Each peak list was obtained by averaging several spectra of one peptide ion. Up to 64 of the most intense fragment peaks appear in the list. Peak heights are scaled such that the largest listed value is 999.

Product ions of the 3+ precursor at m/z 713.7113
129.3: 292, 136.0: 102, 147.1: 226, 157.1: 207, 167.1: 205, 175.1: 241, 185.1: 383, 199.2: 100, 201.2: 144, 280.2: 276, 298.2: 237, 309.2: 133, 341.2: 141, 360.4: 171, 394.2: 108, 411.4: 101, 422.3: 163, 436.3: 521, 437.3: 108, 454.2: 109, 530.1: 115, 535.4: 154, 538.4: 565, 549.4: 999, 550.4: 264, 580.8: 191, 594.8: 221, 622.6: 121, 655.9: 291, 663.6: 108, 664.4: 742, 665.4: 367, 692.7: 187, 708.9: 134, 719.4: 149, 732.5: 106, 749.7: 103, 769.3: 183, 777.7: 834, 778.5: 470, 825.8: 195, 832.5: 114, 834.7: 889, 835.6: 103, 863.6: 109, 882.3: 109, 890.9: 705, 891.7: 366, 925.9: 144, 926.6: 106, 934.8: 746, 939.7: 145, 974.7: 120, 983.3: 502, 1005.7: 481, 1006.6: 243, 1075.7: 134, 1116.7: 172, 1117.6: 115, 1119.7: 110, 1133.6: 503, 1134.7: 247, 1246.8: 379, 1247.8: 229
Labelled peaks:
- 436.3: y4
- 549.4: y5
- 664.4: y6
- 777.7: y7
- 1005.7: y9
- 1133.6: y10
- 1246.8: y11
- 692.7: y12²⁺
- 749.7: y13²⁺
- 834.7: y15²⁺
- 890.9: y16²⁺
- 934.8: y17²⁺
- 341.2: b4-H2O
- 454.2: b5-H2O
- 147.1: a2
- 175.1: b2 or y1
- 983.3: y18²⁺ or b19²⁺
- 1116.7: b11-H2O or y10-NH3
- 437.3: y4 isotope
- 550.4: y5 isotope
- 665.4: y6 isotope
- 778.5: y7 isotope
- 1247.8: y11 isotope
Call: SSPSILGNHLQDIIDIGFGR (99%)
Modified residues: none; Intensity explained: 58%; Cleavages seen: 12 of 19

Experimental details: The specimen is from Zea mays. Fragmentation technique: HCD. Low-resolution MS/MS; allow 0.5 m/z on fragment masses.